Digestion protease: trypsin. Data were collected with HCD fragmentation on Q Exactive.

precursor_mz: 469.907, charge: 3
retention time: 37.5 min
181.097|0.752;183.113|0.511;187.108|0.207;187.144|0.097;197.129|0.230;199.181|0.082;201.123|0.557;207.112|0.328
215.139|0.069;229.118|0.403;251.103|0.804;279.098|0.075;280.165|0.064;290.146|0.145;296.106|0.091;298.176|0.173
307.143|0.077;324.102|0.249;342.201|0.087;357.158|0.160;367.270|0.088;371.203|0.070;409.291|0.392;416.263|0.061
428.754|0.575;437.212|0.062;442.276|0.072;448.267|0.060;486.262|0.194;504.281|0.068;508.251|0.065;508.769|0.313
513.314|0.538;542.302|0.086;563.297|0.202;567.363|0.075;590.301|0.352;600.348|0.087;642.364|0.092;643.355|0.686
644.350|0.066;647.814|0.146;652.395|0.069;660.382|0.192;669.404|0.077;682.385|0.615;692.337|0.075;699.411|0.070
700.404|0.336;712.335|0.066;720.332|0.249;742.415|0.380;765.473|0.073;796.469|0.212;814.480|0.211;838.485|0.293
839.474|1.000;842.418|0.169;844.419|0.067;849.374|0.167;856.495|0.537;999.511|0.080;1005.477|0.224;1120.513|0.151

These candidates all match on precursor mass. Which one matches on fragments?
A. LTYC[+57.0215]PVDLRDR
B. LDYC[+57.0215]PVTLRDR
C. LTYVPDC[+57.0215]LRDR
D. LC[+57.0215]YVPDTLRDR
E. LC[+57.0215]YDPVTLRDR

Candidate B.

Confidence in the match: 0.99
Annotated peaks: 187.14 (TL-CO internal), 197.13 (PV internal), 201.12 (a2), 215.14 (TL internal), 229.12 (b2), 251.10 (DY-CO internal), 279.10 (DY internal), 280.17 (y4(2+)), 290.15 (y2), 296.11 (YC[+57.0215]-CO internal), 298.18 (PVT internal), 324.10 (YC[+57.0215] internal), 357.16 (C[+57.0215]PV internal), 428.75 (y7(2+)), 508.77 (y8(2+)), 542.30 (y4-NH3), 567.36 (PVTLR internal), 590.30 (y9(2+)), 642.36 (y5-H2O), 643.36 (y5-NH3), 647.81 (y10(2+)), 660.38 (y5), 682.39 (PVTLRD internal), 742.42 (y6-NH3), 838.49 (y7-H2O), 839.47 (y7-NH3), 849.37 (b7), 856.50 (y7), 999.51 (y8-NH3)
Probable second peptide in the scan: DVRGYEEAATLRPVAAR, 4+, precursor 469.25. Ions: 371.20 (b3), 416.26 (y4), 513.31 (y5), 720.33 (b6)